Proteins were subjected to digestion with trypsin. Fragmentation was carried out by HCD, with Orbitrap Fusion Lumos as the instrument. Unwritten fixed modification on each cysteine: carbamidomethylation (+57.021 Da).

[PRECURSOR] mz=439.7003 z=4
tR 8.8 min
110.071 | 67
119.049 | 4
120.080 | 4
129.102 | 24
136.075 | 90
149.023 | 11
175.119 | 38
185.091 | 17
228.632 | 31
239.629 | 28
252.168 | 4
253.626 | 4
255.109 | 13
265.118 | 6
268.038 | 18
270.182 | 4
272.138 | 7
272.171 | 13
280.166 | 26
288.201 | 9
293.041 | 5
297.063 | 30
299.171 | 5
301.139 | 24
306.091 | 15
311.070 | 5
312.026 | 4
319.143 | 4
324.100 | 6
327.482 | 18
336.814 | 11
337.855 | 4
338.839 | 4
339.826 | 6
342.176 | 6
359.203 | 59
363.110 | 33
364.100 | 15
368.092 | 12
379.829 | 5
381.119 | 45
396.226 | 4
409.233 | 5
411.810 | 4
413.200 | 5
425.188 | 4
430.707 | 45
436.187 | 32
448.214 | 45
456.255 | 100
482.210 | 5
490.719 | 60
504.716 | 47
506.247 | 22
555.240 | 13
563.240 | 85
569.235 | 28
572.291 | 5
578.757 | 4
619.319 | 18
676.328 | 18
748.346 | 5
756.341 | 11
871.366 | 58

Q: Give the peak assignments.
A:
ion	m/z
y4+	456.255
Imm-Y	136.075
Imm-H	110.071
y3+	359.203
b7+	871.366
b8++	504.716
y1+	175.119
b7++	436.187
y4++	228.632
b9++	569.235
b4+	506.247
y5+	619.319
int PS	185.091
b2-NH3+	255.109
b8+++	336.814
b6+	756.341
b2+	272.138
y3-NH3+	342.176
b9+++	379.829
b4++	253.626

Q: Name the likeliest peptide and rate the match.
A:
1. DRPHYSDHEYPPSR 0.99

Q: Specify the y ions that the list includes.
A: y1, y3, y4 and y5.

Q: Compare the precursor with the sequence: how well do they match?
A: Expected m/z 439.7013; deviation -2.3 ppm.

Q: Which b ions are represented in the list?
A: b2, b4, b6, b7, b8 and b9.